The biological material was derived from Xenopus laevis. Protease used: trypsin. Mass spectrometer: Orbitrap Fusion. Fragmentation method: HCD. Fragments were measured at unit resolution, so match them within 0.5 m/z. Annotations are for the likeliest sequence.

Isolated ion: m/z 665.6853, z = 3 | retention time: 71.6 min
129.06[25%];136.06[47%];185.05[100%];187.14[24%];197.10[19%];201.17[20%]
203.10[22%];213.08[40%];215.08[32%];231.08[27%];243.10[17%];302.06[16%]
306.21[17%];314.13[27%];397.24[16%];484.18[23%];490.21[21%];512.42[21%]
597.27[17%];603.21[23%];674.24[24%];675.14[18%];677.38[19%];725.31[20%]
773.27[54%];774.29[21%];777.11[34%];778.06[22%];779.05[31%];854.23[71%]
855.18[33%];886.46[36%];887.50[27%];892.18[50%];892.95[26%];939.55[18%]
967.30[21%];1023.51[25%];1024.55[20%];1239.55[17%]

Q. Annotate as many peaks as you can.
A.
490.21,y4
603.21,y5 +L
302.06,y5(2+)
674.24,y6 +A
773.27,y7 +V
886.46,y8 +L
1023.51,y9 +H
512.42,y9(2+)
1239.55,y11 +DT
777.11,y14(2+) +AEI
892.18,y16(2+) +TE
213.08,b2 +VL
314.13,b3 +T
939.55,y17-18(2+)
185.05,a2
774.29,y7+i
1024.55,y9+i

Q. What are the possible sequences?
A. VLTEAEIDTHLVALAERD
Match confidence: very high
Runners-up: -

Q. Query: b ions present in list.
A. b2 and b3.

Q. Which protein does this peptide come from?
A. Proteasome subunit alpha type (psma6.L, Q6AZR7), residues 229 to 246; the same sequence is also encoded elsewhere (other genes: 1).

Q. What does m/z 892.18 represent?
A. The identity of the m/z 892.18 peak is y16(2+): the last 16 residues (TEAEIDTHLVALAERD), charge 2+.

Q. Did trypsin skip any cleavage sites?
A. 1, after R17.